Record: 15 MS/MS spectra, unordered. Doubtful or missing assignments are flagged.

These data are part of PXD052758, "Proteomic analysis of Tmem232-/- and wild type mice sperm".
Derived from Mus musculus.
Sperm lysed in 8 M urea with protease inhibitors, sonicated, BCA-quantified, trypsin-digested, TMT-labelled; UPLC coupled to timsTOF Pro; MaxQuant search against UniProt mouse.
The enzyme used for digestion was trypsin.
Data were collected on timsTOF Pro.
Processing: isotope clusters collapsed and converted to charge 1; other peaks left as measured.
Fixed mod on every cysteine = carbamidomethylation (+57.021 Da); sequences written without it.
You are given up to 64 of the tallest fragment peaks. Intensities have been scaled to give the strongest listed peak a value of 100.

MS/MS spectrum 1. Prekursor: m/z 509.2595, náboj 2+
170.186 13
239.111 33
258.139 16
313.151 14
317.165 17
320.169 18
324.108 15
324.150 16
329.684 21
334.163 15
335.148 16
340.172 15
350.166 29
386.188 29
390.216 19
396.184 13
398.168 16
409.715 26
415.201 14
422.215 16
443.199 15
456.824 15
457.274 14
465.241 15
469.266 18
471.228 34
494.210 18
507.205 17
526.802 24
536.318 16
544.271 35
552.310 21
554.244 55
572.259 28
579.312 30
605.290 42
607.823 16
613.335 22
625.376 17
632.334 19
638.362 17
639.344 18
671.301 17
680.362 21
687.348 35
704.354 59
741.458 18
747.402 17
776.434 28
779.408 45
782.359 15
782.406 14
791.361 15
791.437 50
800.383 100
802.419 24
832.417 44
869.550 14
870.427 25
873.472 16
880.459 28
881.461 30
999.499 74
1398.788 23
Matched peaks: b2 at 239.111, b3 at 386.188, y6++ at 390.216, int(WID) at 415.201, a4 at 544.271, b4-H2O at 554.244, b4 at 572.259, y5 at 632.334, y6 at 779.408, b6-H2O at 782.359, b6 at 800.383, y7 at 880.459, y7 isotope at 881.461
Possible peptides:
1) HTFWIDAK 95%
Protein match: Metaxin-1 (Mtx1, P47802)
Position in protein: 110-117
Residues whose order the peaks leave open: I5-D6, A7-K8

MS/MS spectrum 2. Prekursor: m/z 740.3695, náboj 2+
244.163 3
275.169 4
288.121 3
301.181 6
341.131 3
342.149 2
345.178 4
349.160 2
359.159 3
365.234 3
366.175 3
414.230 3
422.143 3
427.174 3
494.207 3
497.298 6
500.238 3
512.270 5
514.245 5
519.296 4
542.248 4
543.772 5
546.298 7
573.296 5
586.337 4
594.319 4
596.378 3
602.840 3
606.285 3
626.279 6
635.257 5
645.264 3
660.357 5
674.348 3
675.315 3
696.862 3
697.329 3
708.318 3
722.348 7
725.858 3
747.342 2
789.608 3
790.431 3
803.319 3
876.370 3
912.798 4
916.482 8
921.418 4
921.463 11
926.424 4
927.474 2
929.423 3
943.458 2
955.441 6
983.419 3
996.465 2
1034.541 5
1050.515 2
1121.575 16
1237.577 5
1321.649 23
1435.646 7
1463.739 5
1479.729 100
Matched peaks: y2 at 244.163, y3 at 301.181, b4 at 359.159, y5 at 497.298, y6 at 596.378, y14++ at 696.862, y9 at 921.463, b10 at 983.419, y10 at 1034.541, y11 at 1121.575, y13 at 1321.649
Possible peptides:
1) SAAESISESVPVGPK and a sodium ion in place of a proton (+21.982 Da), position not fixed by the fragments 90%
Protein match: Ubiquitin carboxyl-terminal hydrolase 5 (Usp5, P56399)
Position in protein: 779-793

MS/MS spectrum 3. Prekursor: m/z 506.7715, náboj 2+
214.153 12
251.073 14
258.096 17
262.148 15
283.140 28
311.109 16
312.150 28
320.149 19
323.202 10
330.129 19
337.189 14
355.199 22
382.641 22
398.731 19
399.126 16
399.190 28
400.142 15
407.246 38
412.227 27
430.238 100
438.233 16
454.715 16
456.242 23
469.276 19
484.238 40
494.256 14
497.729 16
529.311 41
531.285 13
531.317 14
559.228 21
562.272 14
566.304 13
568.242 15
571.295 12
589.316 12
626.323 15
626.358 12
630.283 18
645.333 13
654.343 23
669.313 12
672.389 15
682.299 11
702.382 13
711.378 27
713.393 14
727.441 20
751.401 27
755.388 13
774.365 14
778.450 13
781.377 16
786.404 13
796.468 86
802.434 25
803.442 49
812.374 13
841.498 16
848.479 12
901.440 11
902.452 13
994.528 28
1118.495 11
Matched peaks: y2 at 262.148, b3-H2O at 312.150, y8++ at 398.731, y4-H2O at 412.227, y4 at 430.238, y9++ at 456.242, b5 at 484.238, y5 at 529.311, b8 at 751.401, y8-H2O at 778.450, y8 at 796.468
Possible peptides:
1) TDLT[Dehydrated]AVPASR 75%
2) T[Dehydrated]DLTAVPASR 5%
These differ only in where the modification sits.

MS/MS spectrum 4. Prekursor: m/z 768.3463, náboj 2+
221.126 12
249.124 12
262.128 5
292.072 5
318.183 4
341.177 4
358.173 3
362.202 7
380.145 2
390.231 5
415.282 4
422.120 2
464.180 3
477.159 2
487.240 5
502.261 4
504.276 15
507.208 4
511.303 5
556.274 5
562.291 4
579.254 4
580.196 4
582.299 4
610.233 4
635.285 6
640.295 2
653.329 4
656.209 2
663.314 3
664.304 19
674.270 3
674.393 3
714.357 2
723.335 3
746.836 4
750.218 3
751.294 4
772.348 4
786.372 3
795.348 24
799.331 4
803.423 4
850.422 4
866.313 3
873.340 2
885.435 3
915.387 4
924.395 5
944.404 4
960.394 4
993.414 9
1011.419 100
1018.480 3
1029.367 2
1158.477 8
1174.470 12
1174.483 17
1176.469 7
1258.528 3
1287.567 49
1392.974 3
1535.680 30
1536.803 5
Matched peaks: a2 at 221.126, b2 at 249.124, int(NKN[Deamidated]) at 358.173, b3 at 362.202, int(YSE) at 380.145, y3 at 390.231, y4 at 504.276, y10-H2O++ at 635.285, y5 at 664.304, b6-H2O at 723.335, y6 at 795.348, y7 at 924.395, y8-H2O at 993.414, y8 at 1011.419, y9 at 1174.483, y10 at 1287.567, precursor at 1535.680
Possible peptides:
1) TFLYSEMCNKN[Deamidated]K 50%

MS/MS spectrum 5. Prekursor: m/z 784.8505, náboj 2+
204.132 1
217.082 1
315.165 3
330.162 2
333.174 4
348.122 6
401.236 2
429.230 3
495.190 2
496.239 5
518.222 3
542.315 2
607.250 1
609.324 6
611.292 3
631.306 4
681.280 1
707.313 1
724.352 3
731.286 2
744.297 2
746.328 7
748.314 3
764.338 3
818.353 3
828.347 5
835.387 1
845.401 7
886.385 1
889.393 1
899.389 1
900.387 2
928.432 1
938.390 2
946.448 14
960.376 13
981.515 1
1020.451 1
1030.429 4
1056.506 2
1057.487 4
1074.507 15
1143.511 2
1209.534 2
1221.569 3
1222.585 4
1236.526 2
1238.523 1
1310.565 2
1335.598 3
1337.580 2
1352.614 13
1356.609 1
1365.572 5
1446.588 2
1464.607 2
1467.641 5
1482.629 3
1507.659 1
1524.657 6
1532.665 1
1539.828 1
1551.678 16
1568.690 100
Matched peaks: y2 at 204.132, b2 at 217.082, y3-H2O at 315.165, y3 at 333.174, b3 at 348.122, b4 at 495.190, y4 at 496.239, y5 at 609.324, y10++ at 611.292, y6 at 746.328, y7 at 845.401, y8-H2O at 928.432, y8 at 946.448, b8 at 960.376, y9-H2O at 1056.506, y9-NH3 at 1057.487, y9 at 1074.507, y10 at 1221.569, b10 at 1236.526, y11-NH3 at 1335.598, y11 at 1352.614, b11 at 1365.572, y12 at 1467.641, precursor at 1568.690
Possible peptides:
1) TDMFQTVDLYEGK with a sodium ion in place of a proton (+21.982 Da); the site is not settled 90%
Protein match: Transgelin (Tagln, P37804)
Position in protein: 109-121

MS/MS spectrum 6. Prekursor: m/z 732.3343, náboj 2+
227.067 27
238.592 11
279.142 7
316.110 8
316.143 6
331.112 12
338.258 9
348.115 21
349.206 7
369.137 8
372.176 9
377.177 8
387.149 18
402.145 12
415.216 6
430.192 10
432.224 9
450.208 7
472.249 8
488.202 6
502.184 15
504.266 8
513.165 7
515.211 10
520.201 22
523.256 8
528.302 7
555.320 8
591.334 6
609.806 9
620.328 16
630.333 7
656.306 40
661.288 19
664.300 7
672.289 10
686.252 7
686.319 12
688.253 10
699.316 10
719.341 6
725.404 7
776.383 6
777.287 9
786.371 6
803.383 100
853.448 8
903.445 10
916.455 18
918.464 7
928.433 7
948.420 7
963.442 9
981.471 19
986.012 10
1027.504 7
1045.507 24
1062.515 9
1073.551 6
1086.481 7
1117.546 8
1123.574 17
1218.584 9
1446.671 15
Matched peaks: int(TAEI) at 415.216, y4 at 432.224, y9++ at 523.256, y6 at 656.306, b6 at 661.288, y7 at 803.383, y8 at 916.455, y9-H2O at 1027.504, y9 at 1045.507
Possible peptides:
1) MDTAEIFHSADAR 80%

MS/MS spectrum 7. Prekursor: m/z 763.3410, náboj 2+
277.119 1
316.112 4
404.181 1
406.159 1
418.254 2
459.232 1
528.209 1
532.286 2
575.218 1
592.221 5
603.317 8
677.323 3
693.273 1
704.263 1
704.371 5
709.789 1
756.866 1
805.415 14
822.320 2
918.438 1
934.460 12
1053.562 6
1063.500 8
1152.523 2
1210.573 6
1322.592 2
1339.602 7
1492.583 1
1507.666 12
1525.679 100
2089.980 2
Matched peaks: b3 at 316.112, int(EEF) at 406.159, y4 at 532.286, b5 at 592.221, y5 at 603.317, y6 at 704.371, y7 at 805.415, b7 at 822.320, y8 at 934.460, y9 at 1063.500, y10 at 1210.573, y11-NH3 at 1322.592, y11 at 1339.602, precursor at 1525.679
Possible peptides:
1) GEEFEETTADNRK 99%
Residues whose order the peaks leave open: G1-E2, D10-K13

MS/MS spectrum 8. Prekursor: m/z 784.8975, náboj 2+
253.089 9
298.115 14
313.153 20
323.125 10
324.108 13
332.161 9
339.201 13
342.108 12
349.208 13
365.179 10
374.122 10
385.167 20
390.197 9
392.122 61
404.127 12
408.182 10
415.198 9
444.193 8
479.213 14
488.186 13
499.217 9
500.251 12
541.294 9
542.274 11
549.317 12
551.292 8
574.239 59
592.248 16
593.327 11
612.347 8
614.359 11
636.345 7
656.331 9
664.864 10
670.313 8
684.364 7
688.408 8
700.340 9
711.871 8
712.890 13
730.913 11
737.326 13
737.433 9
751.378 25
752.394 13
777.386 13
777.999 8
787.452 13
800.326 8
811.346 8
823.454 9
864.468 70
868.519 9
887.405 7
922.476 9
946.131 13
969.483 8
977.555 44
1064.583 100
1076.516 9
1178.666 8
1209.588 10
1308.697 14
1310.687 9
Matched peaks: int(MLS) at 332.161, y3 at 349.208, b3-H2O at 374.122, y5 at 549.317, b5-H2O at 574.239, b5 at 592.248, y6 at 636.345, y13-NH3++ at 711.871, y7 at 751.378, y8 at 864.468, y9 at 977.555, y10 at 1064.583, y12 at 1308.697
Possible peptides:
1) EMMLSIIN[Deamidated]SSITTK 98%
Protein match: T-complex protein 1 subunit gamma (Cct3, P80318)
Position in protein: 150-163
Residues whose order the peaks leave open: E1-M2, M3-L4, S10-I11, T12-K14

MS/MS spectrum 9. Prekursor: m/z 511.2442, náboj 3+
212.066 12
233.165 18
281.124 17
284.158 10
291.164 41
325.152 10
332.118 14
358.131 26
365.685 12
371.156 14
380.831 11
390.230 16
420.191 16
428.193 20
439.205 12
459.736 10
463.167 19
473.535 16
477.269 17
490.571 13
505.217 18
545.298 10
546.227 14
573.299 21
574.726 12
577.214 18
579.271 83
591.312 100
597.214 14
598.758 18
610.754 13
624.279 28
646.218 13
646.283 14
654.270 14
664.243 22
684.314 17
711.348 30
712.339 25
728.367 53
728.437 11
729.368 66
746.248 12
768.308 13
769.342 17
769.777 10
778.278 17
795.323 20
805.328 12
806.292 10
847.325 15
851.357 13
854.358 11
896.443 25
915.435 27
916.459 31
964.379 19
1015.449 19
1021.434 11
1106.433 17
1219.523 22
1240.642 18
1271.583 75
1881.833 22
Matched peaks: a2 at 233.165, y3 at 291.164, y4 at 390.230, y5 at 477.269, y6-H2O at 573.299, y10++ at 579.271, y6 at 591.312, b12-H2O++ at 684.314, y7-NH3 at 711.348, y7 at 728.367, y8-H2O at 896.443, y11 at 1271.583
Possible peptides:
1) FINNEWHNSVSGK 99%
Protein match: Aldehyde dehydrogenase 1A1 (Aldh1a1, P24549)
Position in protein: 24-36
Residues whose order the peaks leave open: F1-I2, N4-W6, S11-K13

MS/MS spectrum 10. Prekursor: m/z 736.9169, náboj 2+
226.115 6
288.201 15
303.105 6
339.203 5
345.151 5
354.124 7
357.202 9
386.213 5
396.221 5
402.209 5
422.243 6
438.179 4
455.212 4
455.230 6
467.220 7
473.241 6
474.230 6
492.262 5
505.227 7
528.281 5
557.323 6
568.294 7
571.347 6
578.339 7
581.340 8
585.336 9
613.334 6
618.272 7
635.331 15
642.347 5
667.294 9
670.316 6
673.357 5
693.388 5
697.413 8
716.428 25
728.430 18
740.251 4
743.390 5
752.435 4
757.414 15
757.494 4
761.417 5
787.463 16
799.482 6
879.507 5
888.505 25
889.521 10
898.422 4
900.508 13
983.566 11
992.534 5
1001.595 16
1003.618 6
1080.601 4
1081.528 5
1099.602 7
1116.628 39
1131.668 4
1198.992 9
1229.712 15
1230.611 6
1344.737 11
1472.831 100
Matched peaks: b2-H2O at 226.115, y2 at 288.201, b3-H2O at 339.203, b4-NH3 at 455.212, y4-NH3 at 473.241, b5-NH3 at 568.294, b5 at 585.336, y6 at 716.428, b7 at 757.414, y7 at 787.463, y8 at 888.505, b9 at 983.566, y9 at 1001.595, y10-NH3 at 1099.602, y10 at 1116.628, y11 at 1229.712, y12 at 1344.737, precursor at 1472.831
Possible peptides:
1) KN[Deamidated]IDLTAIISDLR 99%
Protein match: Outer dense fiber protein 2 (Odf2, A3KGV1)
Position in protein: 623-635
Residues whose order the peaks leave open: S10-D11, L12-R13

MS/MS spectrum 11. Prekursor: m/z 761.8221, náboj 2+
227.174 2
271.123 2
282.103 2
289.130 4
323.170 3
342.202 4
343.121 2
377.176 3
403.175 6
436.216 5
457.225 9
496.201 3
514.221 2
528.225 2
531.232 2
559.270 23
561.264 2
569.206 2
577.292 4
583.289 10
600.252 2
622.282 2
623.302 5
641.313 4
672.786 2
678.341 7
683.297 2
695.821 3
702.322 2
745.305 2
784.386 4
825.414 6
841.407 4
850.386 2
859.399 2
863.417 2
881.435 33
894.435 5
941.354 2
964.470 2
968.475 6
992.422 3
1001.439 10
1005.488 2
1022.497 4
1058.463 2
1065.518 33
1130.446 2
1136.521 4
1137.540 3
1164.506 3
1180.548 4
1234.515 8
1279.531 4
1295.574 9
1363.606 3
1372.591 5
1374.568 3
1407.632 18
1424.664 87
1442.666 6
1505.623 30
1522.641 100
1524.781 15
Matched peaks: b2-H2O at 271.123, b2 at 289.130, b3 at 403.175, y4 at 436.216, b4 at 531.232, y5 at 583.289, b5-H3PO4 at 600.252, y7 at 825.414, y8-H3PO4 at 894.435, y9-H3PO4 at 1022.497, y10 at 1234.515, precursor at 1522.641
Possible peptides:
1) CKNQS[Phospho]LEFSAMK 90%
Residues whose order the peaks leave open: C1-K2, L6-E7, S9-K12

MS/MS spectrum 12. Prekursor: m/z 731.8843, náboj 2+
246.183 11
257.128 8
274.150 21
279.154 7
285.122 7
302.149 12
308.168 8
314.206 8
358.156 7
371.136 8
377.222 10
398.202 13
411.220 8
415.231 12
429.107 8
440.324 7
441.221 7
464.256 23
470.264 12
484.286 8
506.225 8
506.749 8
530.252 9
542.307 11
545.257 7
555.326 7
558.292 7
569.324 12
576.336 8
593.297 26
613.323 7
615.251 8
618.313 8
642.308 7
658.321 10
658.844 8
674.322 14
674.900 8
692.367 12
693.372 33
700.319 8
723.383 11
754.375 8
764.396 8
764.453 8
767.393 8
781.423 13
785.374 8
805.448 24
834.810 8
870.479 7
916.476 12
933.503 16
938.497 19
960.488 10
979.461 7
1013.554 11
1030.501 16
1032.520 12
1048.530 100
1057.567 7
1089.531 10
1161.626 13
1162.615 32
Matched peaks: a2 at 274.150, b2-NH3 at 285.122, b2 at 302.149, y3 at 377.222, b3-NH3 at 398.202, b3 at 415.231, y4 at 464.256, int(IDQL) at 470.264, b4 at 530.252, y5 at 593.297, b5 at 658.321, y6 at 692.367, precursor-NH3++ at 723.383, b6-NH3 at 754.375, y7 at 805.448, b7 at 870.479, y8-NH3 at 916.476, y8 at 933.503, y9 at 1048.530, y10 at 1161.626
Possible peptides:
1) [Delta:H(2)C(2)]-QFIDQLVESVMK 85%
Residues whose order the peaks leave open: Q1-F2, V10-K12

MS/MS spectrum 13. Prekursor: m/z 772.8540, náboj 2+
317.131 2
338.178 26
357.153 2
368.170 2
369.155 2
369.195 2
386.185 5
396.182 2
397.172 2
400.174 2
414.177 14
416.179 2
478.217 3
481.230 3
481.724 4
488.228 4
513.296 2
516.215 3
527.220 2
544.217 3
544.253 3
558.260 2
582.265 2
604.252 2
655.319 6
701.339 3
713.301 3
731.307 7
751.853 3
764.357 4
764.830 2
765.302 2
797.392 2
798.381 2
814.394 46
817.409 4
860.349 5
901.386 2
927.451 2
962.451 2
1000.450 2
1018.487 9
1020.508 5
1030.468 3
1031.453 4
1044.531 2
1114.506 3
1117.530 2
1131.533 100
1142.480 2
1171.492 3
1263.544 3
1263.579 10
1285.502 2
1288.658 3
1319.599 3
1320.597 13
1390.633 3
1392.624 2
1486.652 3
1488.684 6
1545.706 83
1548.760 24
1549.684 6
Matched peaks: y3 at 369.195, a5 at 386.185, b5 at 414.177, y8++ at 481.230, b6 at 527.220, y6 at 701.339, b8-H2O at 713.301, b8 at 731.307, precursor-NH3++ at 764.357, y7 at 814.394, b10 at 901.386, y9 at 1018.487, y10-NH3 at 1114.506, y10 at 1131.533, y12 at 1319.599, y13 at 1390.633
Possible peptides:
1) GPAGMP[Oxidation]GFP[Oxidation]GM[Oxidation]KGHR 90%
Protein match: Collagen alpha-1(III) chain (Col3a1, P08121)
Position in protein: 251-265
Residues whose order the peaks leave open: G1-P2, G4-M5, M11-K12, G13-R15

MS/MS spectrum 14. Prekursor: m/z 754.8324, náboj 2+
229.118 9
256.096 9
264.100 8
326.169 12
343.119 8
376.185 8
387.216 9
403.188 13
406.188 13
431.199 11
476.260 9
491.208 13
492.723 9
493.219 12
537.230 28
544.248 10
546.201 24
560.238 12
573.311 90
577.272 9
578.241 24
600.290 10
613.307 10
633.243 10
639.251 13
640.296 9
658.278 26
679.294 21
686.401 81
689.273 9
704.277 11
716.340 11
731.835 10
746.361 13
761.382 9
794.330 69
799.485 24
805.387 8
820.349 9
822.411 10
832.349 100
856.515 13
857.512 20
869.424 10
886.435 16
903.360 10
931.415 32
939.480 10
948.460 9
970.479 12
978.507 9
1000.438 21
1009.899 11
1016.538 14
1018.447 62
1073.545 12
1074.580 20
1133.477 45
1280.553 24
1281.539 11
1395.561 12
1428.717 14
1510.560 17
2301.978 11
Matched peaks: nothing assigned
Possible peptides: unassigned

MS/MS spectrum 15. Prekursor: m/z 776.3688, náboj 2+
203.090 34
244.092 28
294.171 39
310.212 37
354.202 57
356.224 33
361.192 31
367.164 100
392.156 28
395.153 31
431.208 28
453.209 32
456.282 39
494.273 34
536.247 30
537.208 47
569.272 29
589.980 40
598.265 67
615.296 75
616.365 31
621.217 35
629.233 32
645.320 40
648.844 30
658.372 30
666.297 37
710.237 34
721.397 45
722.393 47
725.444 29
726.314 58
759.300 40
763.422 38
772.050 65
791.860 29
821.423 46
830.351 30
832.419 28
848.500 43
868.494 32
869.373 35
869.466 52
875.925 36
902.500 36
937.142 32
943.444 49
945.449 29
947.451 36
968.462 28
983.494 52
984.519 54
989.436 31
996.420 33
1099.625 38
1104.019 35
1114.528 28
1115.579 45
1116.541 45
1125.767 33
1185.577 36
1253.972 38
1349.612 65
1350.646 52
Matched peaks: b3 at 356.224, y3 at 367.164, b11-NH3++ at 666.297, b6 at 721.397, b8 at 983.494, b9 at 1114.528, b10 at 1185.577
Possible peptides:
1) KNLFAFFDMAYQG 55%